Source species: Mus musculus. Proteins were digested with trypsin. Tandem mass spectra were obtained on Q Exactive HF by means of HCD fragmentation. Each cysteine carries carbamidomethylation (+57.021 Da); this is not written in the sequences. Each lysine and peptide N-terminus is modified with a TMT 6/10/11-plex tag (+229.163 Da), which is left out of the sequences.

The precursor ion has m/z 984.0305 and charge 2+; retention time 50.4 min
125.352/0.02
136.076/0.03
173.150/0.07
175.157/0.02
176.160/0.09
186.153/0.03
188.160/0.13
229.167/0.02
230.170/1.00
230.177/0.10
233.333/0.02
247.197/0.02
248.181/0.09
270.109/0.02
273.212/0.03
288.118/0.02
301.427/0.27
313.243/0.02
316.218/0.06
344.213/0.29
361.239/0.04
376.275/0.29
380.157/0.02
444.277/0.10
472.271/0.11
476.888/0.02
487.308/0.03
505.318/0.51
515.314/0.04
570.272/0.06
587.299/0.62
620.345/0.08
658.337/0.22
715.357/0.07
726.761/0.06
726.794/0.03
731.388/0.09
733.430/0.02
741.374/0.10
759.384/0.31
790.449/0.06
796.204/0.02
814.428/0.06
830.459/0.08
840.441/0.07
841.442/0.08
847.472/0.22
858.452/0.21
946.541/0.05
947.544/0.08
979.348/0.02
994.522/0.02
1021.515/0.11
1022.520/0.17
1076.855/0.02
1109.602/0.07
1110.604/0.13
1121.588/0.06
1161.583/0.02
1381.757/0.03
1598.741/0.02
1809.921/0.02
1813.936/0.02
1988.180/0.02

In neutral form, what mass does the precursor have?
Taking the proton mass 1.00728 off the m/z and then multiplying by 2 gives 1966.046 Da.

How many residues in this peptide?
A total of 14 residues.

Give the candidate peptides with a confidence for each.
NQDATVYVGGLDEK
Estimated probability: 99%
Close rivals: none

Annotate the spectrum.
136.076 (immonium Y), 230.170 (cleaved tag), 270.109 (DAT-H2O internal), 288.118 (DAT internal), 316.218 (a(1)), 344.213 (b(1)), 376.275 (y(1)), 444.277 (a(2)), 472.271 (b(2)), 487.308 (y(2)-H2O), 505.318 (y(2)), 570.272 (b(3)-NH3), 587.299 (b(3)), 620.345 (y(3)), 658.337 (b(4)), 731.388 (a(5)), 733.430 (y(4)), 741.374 (b(5)-H2O), 759.384 (b(5)), 790.449 (y(5)), 830.459 (a(6)), 840.441 (b(6)-H2O), 841.442 (b(6)-H2O+i), 847.472 (y(6)), 858.452 (b(6)), 946.541 (y(7)), 1021.515 (b(7)), 1109.602 (y(8))

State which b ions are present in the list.
b1, b2, b3, b4, b5, b6 and b7.

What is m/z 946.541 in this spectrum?
The ion at m/z 946.541 is y(7), corresponding to the last 7 residues (VGGLDEK), charge 1+.